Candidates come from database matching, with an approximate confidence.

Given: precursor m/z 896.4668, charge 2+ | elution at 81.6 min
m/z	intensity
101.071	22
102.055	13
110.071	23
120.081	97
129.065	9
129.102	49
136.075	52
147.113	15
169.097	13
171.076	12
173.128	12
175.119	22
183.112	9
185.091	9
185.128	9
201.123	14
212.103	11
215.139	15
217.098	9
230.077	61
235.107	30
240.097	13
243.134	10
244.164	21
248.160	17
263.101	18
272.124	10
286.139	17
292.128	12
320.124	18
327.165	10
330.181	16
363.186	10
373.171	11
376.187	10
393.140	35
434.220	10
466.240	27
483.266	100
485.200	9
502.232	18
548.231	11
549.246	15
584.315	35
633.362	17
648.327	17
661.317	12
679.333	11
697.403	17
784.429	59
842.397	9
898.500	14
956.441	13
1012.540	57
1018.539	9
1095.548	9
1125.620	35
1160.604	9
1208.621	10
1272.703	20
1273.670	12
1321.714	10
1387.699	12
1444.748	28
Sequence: FSIGDFLDISITPPNR (confident)
Modifications: none | Calculated mass: 1790.9203 Da | Taxon: Drosophila melanogaster | Order not shown by the fragments: F1-S2, D8-I9, P13-N15
Interpreted peaks:
- y1, 175.119
- y4, 483.266
- y5, 584.315
- y6, 697.403
- y7, 784.429
- y9, 1012.540
- y10, 1125.620
- y11, 1272.703
- y12, 1387.699
- y13, 1444.748
- b2, 235.107
- b10, 1095.548
- b11, 1208.621
- y4-NH3, 466.240
- b2-H2O, 217.098
- b3-H2O, 330.181
- b5-H2O, 502.232
- internal-SI-CO, 173.128
- internal-SI-H2O, 183.112
- internal-SI, 201.123
- internal-PN, 212.103
- internal-IT, 215.139
- internal-DF, 263.101
- internal-IGD, 286.139
- internal-GDF, 320.124
- internal-SIGD, 373.171
- internal-DFL, 376.187
- imm(F), 120.081

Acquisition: This sample is of Drosophila melanogaster origin. Conditions of this sample: strain: w1118; material: ovary; genotype: wild type (control); time: 3-5 days old; treatment: Nxf3 immunoprecipitation; extract: anti-Nxf3 immunoprecipitate, on-bead trypsin digest. Protease for the digest: trypsin. Mass spectrometer: Q Exactive HF. Fragmentation method: HCD.